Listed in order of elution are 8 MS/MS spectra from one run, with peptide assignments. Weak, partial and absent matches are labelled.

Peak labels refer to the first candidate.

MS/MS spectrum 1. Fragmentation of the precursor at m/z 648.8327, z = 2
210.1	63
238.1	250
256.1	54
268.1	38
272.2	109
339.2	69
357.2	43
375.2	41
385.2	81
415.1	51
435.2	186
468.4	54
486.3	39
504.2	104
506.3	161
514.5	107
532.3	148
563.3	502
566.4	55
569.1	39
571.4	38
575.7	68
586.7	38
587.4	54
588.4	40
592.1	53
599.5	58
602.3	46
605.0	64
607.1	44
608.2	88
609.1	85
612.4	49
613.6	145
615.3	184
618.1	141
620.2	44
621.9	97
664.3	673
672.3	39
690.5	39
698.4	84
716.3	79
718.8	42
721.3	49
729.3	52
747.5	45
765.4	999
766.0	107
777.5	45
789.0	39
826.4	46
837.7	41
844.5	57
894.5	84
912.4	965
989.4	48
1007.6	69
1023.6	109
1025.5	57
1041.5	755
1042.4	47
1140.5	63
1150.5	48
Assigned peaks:
y7+	765.4
y8+	912.4
y9+	1041.5
y6+	664.3
y5+	563.3
b2-H2O+	238.1
y3+	435.2
b5-H2O+	615.3
y4+	506.3
b4+	532.3
y9-H2O+	1023.6
y2+	272.2
a4+	504.2
y8-H2O+	894.5
b3+	385.2
b9-H2O+	1007.6
y10+	1140.5
b9+	1025.5
b8-H2O+	844.5
b2+	256.1
y9+ isotope	1042.4
a3+	357.2
ID: [Formyl]-KVEFTTGAYPR, probability 45% or K[Formyl]VEFTTGAYPR, probability 40%
Measured neutral mass: 1295.651 Da

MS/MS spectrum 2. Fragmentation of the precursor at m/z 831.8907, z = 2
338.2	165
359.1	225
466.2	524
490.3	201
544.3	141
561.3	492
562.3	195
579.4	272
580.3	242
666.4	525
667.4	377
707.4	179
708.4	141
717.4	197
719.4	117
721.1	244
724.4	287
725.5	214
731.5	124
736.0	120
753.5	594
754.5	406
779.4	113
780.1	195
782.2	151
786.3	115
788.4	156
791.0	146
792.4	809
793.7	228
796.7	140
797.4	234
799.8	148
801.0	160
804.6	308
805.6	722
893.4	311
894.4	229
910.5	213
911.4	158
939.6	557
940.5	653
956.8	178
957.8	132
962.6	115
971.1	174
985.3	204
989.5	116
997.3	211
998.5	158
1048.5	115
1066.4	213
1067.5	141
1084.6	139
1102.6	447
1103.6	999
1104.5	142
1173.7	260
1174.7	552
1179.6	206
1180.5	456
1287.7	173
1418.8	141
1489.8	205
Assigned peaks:
y6+	753.5
y8+	939.6
y5+	666.4
y3+	466.2
b5+	561.3
y9+	1102.6
b6+	724.4
y4+	579.4
y10+	1173.7
b3-H2O+	359.1
b8+	910.5
b11-H2O+	1179.6
b4+	490.3
b5+ isotope	562.3
y2+	338.2
b8+ isotope	911.4
y13++	788.4
b10+ or y9-H2O+	1084.6
ID: STM[Carbamidomethyl]LAYDASSIQYR, probability 55% or [Carbamidomethyl]-STMLAYDASSIQYR, probability 15% or something else, probability 30%
Measured neutral mass: 1661.767 Da

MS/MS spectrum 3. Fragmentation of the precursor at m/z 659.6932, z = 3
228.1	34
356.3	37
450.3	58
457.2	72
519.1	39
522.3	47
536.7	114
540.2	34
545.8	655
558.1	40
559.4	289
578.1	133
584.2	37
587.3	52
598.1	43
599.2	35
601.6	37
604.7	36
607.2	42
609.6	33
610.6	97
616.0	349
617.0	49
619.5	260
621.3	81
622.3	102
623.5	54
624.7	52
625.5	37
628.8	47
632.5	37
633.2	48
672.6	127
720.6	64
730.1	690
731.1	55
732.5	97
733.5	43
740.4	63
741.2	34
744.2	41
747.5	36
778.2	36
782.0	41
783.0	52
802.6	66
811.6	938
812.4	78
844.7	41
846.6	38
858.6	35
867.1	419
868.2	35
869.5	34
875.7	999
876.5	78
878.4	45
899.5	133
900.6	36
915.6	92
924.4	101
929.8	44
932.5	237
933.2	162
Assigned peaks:
y15++	875.7
y14++	811.6
y13++	730.1
y11++	616.0
y10++	559.4
y8+ or y16++	932.5
b8-H2O+	899.5
y12++	672.6
y16+++	622.3
y6+	732.5
y8-NH3+ or b16++	915.6
y6+ isotope	733.5
b3+	356.3
b6+	747.5
b8-H2O+ isotope	900.6
b2+	228.1
ID: LNQYDLLGQSIGK[Carbamidomethyl]ETIK, probability 55% or LNQYDLLGQSIGKE[Carbamidomethyl]TIK, probability 15% or something else, probability 30%
Measured neutral mass: 1976.058 Da

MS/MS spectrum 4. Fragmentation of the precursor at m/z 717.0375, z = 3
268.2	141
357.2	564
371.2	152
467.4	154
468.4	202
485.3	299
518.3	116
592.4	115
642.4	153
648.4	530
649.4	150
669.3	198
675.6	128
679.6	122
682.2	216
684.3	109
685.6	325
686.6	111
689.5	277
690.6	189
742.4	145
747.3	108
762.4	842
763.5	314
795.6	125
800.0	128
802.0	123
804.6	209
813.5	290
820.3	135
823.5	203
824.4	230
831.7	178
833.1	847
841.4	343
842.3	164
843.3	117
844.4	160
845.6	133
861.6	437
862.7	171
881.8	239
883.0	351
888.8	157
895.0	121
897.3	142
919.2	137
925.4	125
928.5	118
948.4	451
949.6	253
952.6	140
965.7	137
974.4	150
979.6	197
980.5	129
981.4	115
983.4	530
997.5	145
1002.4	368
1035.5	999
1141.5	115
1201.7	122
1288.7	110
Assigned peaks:
b16++	833.1
y6+	762.4
y3+	357.2
y5+	648.4
y18++	983.4
y8+	948.4
y7+	861.6
b19++	1002.4
b14-H2O++	685.6
y6+ isotope	763.5
y4+	485.3
b9+	813.5
y8+ isotope	949.6
y11++	669.3
y7+ isotope	862.7
y5+ isotope	649.4
b15-H2O++	742.4
b11-H2O+	997.5
b17++	897.3
b12+	1201.7
b10+	928.5
b12-H2O++	592.4
b13+	1288.7
ID: AIAQSGTAIS[Formyl]SWSVNYQPLK, probability 30% or AIAQS[Formyl]GTAISSWSVNYQPLK, probability 25% or AIAQSGT[Formyl]AISSWSVNYQPLK, probability 15% or [Formyl]-AIAQSGTAISSWSVNYQPLK, probability 10% or something else, probability 20%
Measured neutral mass: 2148.091 Da

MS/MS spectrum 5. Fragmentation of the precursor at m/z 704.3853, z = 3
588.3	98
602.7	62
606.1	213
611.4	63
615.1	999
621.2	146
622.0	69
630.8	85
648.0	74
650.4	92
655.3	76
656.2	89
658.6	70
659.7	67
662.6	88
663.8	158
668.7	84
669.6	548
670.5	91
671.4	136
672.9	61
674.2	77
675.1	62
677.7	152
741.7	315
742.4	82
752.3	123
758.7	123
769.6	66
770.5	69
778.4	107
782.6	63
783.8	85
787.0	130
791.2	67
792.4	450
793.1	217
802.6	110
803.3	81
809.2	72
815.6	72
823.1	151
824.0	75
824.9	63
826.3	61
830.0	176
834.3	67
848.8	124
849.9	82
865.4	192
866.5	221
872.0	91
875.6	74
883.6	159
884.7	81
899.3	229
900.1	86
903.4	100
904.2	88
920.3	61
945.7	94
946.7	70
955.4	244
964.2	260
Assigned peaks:
y11++	615.1
b6+	669.6
b8+	883.6
y12++	671.4
y7+	802.6
y14++	778.4
y5+	588.3
b6+ isotope	670.5
b8+ isotope	884.7
b7+	770.5
ID: ASQLK[Formyl]ITIPDLTDVNAIDR, probability 10% or [Formyl]-ASQLKITIPDLTDVNAIDR, probability 10% or AS[Formyl]QLKITIPDLTDVNAIDR, probability 5% or something else, probability 75%
Measured neutral mass: 2110.134 Da

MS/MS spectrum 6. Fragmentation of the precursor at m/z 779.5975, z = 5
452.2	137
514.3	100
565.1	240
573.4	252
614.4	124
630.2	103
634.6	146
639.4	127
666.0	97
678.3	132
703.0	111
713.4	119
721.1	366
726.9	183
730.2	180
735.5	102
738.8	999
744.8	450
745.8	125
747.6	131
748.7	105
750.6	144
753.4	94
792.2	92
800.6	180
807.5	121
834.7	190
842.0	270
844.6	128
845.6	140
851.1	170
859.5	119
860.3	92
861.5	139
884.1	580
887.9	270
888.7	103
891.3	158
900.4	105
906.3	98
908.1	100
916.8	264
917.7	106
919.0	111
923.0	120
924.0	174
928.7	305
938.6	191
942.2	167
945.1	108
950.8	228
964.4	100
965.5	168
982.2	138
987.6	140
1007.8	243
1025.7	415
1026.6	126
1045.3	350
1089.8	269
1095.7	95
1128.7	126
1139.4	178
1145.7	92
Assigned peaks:
y23+++	884.1
y17++	1025.7
b9+	1045.3
y18++	1089.8
y19++	1139.4
b17++	923.0
b8-NH3+	900.4
ID: LNQYDLLGQTVDSGIVQSSTGEYVVMTTH[Carbamidomethyl]FHLKR, probability 25% or LNQYDLLGQTVDSGIVQSSTGEYVVMTTHFH[Carbamidomethyl]LKR, probability 25% or LNQYDLLGQTVDSGIVQSSTGEYVVMTTHFHLK[Carbamidomethyl]R, probability 15% or LNQYDLLGQTVDSGIVQSSTGEYVVM[Carbamidomethyl]TTHFHLKR, probability 5% or something else, probability 30%
Measured neutral mass: 3892.951 Da

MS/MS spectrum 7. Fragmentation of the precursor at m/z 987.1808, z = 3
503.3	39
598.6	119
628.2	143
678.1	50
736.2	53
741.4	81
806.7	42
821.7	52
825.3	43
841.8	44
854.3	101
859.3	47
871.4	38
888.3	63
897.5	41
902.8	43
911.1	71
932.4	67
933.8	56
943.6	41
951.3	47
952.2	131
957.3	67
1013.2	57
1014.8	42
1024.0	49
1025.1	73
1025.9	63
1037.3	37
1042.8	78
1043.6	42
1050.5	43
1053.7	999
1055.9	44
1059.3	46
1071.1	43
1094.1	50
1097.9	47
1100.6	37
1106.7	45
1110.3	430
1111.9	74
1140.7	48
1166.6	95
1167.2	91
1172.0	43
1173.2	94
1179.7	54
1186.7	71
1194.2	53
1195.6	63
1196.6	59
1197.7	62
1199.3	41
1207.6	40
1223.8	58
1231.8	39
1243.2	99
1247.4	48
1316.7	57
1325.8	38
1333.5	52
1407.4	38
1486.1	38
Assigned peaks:
y20++	1053.7
y21++	1110.3
b5+	628.2
y11++	598.6
b7+	854.3
y22++	1166.6
b6+	741.4
y19++	1025.1
y11+	1195.6
y11+ isotope	1196.6
ID: [Formyl]-ELNNEILGPVIQFLGVPYAAPPTGEHR, probability 35% or something else, probability 65%
Measured neutral mass: 2958.521 Da

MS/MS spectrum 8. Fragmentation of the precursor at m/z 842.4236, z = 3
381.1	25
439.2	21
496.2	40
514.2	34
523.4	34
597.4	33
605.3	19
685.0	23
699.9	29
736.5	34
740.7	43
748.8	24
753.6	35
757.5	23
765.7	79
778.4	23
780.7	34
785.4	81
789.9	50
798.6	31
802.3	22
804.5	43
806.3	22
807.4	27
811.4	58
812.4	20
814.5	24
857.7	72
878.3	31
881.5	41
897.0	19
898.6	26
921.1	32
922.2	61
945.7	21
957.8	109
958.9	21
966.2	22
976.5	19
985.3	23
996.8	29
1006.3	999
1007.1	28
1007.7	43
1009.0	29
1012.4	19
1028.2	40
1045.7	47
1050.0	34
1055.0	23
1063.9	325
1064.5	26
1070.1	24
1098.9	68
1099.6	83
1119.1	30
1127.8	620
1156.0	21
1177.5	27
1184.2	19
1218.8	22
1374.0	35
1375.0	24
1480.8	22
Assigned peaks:
y18++	1006.3
y21++	1127.8
y19++	1063.9
y17++	957.8
y22+++	785.4
y13++	765.7
y15++	857.7
y16++	922.2
b10+	811.4
y9+	1045.7
y6+	736.5
y9++	523.4
b7+	514.2
b10+ isotope	812.4
ID: GGGVGADPAEALRPAC[Carbamidomethyl]PPDYTLALR at M+1, probability 85% or something else, probability 15%
Elemental formula: C109H174N32O35S; Theoretical neutral mass: 2523.2540 Da; Share of listed intensity explained: 63%; Bond coverage: 10 of 24; Measured neutral mass: 2524.249 Da (M+1 peak)

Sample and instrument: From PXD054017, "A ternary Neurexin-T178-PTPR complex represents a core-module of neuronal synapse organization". The study covers Mus musculus and Rattus norvegicus. Experimental condition: material: brain membrane fraction; treatment: affinity purification with anti-GBRA1; method: Orbitrap Elite, CID top10. The proteins were cleaved with trypsin. Fragments were measured at unit resolution, so match them within 0.5 m/z.